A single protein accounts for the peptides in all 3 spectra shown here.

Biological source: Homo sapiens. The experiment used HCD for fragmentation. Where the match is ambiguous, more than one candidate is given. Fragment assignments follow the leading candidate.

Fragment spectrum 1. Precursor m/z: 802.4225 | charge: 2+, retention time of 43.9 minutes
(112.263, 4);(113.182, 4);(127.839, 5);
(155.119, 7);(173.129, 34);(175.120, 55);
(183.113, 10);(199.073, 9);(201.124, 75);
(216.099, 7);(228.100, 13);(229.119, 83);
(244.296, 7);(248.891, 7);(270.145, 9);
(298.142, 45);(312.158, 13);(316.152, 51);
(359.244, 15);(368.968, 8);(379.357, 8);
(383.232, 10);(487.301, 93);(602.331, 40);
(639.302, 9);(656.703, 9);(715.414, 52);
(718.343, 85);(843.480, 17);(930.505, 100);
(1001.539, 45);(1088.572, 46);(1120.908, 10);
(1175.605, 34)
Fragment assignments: 175.120 is y1+, 201.124 is a2+, 216.099 is internal SQ, 229.119 is b2+, 298.142 is b3-H2O+, 316.152 is b3+, 359.244 is y3+, 487.301 is y4+, 602.331 is y5+, 715.414 is y6+, 843.480 is y7+, 930.505 is y8+, 1001.539 is y9+, 1088.572 is y10+, 1175.605 is y11+
Top hit: VESLSSASQLDQALR
Estimated confidence: 99%

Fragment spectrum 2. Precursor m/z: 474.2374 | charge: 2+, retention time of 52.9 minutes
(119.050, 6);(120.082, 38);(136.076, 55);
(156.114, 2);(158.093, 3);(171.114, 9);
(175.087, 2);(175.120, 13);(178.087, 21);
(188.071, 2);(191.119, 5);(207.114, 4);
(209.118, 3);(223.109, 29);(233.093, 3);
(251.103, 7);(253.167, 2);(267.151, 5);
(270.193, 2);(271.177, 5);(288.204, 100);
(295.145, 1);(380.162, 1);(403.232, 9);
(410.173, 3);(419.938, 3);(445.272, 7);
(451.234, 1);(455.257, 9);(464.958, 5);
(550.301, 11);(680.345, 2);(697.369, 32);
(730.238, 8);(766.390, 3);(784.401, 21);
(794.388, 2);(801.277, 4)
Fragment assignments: 120.082 is Imm-F, 136.076 is Imm-Y, 158.093 is y1-NH3+, 175.120 is y1+, 223.109 is a2+, 233.093 is b2-H2O+, 251.103 is b2+, 267.151 is internal FF-CO, 270.193 is y2-H2O+, 271.177 is y2-NH3+, 288.204 is y2+, 295.145 is internal FF, 380.162 is b3-H2O+, 403.232 is y3+, 410.173 is internal FFD, 550.301 is y4+, 680.345 is y5-NH3+, 697.369 is y5+, 766.390 is y6-H2O+, 784.401 is y6+
Top hit: YSFFDLR
Estimated confidence: 99%

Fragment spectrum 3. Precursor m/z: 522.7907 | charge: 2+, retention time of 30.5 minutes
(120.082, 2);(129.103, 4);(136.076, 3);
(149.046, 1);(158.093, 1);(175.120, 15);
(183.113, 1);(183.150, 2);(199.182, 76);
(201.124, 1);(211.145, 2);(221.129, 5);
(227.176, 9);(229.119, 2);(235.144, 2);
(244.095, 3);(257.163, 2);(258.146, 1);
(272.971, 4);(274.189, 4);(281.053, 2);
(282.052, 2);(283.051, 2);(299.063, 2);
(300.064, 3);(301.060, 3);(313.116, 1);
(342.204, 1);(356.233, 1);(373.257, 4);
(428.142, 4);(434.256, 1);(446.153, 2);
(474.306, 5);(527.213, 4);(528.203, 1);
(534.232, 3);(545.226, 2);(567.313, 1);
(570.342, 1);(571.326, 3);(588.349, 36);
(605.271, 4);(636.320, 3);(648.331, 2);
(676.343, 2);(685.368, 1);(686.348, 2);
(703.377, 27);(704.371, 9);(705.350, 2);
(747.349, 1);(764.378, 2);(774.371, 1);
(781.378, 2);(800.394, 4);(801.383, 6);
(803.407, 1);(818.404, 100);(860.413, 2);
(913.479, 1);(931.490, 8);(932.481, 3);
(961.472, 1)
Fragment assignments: 158.093 is y1-NH3+, 175.120 is y1+, 183.113 is internal TV-H2O, 199.182 is a2+, 201.124 is internal TV, 227.176 is b2+, 229.119 is internal ID, 257.163 is y2-NH3+, 274.189 is y2+, 342.204 is b3+, 356.233 is y3-NH3+, 373.257 is y3+, 446.153 is internal DDNT, 474.306 is y4+, 570.342 is y5-H2O+, 571.326 is y5-NH3+, 588.349 is y5+, 685.368 is y6-H2O+, 686.348 is y6-NH3+, 703.377 is y6+, 800.394 is y7-H2O+, 801.383 is y7-NH3+, 818.404 is y7+, 913.479 is y8-H2O+, 931.490 is y8+
Top hit: LIDDNTVVR
Estimated confidence: 99%

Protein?
Epithelial splicing regulatory protein 1 (ESRP1, Q6NXG1).

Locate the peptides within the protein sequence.
VESLSSASQLDQALR (72-86), YSFFDLR (134-140), LIDDNTVVR (220-228).

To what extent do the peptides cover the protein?
31/681 residues (5%).